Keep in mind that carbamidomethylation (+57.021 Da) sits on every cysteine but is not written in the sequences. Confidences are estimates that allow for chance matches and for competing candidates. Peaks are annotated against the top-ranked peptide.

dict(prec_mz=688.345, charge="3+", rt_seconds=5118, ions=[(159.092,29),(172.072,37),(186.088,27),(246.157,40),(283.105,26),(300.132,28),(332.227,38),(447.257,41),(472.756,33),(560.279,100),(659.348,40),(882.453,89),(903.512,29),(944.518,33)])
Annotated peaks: y3 at 332.227, y4 at 447.257, y8 at 903.512, y15 2+ at 882.453, b2 at 172.072, b3 at 300.132, b3-NH3 at 283.105, int. GQ at 186.088
Candidate peptides:
#1 NGQTVTCHYVLTLEN[Deamidated]GKK [highly likely]
Formula: C88H143N25O30S
Calculated monoisotopic mass: 2062.0153 Da
Intensity explained: 53%
Cleavages seen: 5 of 17

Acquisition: Sample from Caenorhabditis elegans. The protein sample was treated with trypsin for digestion. Instrument and fragmentation method: Q Exactive HF, HCD.